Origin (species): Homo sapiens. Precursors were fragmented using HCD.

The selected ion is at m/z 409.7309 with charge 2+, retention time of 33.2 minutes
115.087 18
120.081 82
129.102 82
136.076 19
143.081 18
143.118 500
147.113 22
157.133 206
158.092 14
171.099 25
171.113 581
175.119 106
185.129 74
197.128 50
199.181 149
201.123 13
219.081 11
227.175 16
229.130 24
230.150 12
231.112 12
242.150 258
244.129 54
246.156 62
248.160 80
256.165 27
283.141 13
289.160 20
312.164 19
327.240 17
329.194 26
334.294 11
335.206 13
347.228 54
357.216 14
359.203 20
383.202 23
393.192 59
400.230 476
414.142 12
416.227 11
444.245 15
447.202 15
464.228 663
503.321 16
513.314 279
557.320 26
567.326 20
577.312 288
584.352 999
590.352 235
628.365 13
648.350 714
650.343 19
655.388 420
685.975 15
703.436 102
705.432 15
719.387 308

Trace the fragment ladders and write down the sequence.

Precursor: m/z 409.7309; charge: 2+; neutral mass: 817.447 Da.

From a start of water plus a proton (19.018), the y ions read from the C-terminal end:
y1 175.119: +156.101 = R
y2 246.156: +71.037 = A
y3 393.192: +147.036 = M(+15.99)
y4 464.228: +71.036 = A
y5 577.312: +113.084 = L/I
y6 648.350: +71.038 = A
y7 719.387: +71.037 = A
From the last y ion to the whole peptide (MH+): 99.07 = V

b series, read from the N-terminus, beginning at a proton (1.007):
b2 171.113: +170.106 = maybe A + V, or G + L/I; order not shown
b3 242.150: +71.037 = A

The matched peptide reads VAAIAM(ox)AR and has a calculated mass of 817.448 Da. These steps cannot tell L from I.

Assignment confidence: 99%
Identified fragments: internal AA-CO 115.087 | internal AA 143.081 | a2+ 143.118 | internal AI-CO 157.133 | y1-NH3+ 158.092 | b2+ 171.113 | y1+ 175.119 | internal AI 185.129 | internal AM(ox) 219.081 | y2-NH3+ 229.130 | b3+ 242.150 | y2+ 246.156 | internal AAI 256.165 | y5++ 289.160 | y3-CH4SO+ 329.194 | y3+ 393.192 | y4-CH4SO+ 400.230 | y4-NH3+ 447.202 | y4+ 464.228 | y5-CH4SO+ 513.314 | y5+ 577.312 | y6-CH4SO+ 584.352 | y6+ 648.350 | y7-CH4SO+ 655.388 | y7+ 719.387